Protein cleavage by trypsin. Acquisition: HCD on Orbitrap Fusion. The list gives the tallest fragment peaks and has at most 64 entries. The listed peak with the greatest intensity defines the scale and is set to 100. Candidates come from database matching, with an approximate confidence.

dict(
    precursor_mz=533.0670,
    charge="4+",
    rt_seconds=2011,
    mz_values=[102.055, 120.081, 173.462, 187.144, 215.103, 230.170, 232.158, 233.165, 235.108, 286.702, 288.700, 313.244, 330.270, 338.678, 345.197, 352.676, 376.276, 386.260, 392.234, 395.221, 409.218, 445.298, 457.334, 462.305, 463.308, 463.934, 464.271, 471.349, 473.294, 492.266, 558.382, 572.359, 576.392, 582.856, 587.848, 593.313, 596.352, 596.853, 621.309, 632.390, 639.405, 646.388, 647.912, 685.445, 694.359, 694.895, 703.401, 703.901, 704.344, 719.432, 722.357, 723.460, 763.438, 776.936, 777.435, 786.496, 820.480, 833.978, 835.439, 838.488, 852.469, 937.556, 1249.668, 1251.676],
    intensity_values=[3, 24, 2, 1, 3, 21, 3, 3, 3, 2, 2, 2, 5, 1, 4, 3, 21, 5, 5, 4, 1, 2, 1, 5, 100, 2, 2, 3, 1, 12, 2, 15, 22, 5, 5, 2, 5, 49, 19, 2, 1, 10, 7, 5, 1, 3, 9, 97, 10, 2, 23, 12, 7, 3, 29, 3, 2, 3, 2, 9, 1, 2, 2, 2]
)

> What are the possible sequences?
(+229.16)-DFETLK(+229.16)VDFLSK(+229.16)
Probability correct: 99%
Not ruled out: none close

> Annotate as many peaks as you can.
imm E = 102.06; imm F = 120.08; int. VD = 215.10; intact tag = 230.17; y2++ = 232.16; y3++ = 288.70; b1+ = 345.20; y1+ = 376.28; y2-H2O+ = 445.30; int. K(+229.16)V = 457.33; y2+ = 463.31; a2+ = 464.27; int. LK(+229.16) = 471.35; b2+ = 492.27; y3-H2O+ = 558.38; int. K(+229.16)VD = 572.36; y3+ = 576.39; b6-H2O++ = 587.85; a3+ = 593.31; b6++ = 596.85; b3+ = 621.31; b7++ = 646.39; y7++ = 647.91; int. LK(+229.16)VD = 685.45; a4+ = 694.36; b8-H2O++ = 694.90; b8++ = 703.90; b4-H2O+ = 704.34; int. K(+229.16)VDF = 719.43; b4+ = 722.36; y4+ = 723.46; b9++ = 777.44; y5-H2O+ = 820.48; b10++ = 833.98; b5+ = 835.44; y5+ = 838.49; y6+ = 937.56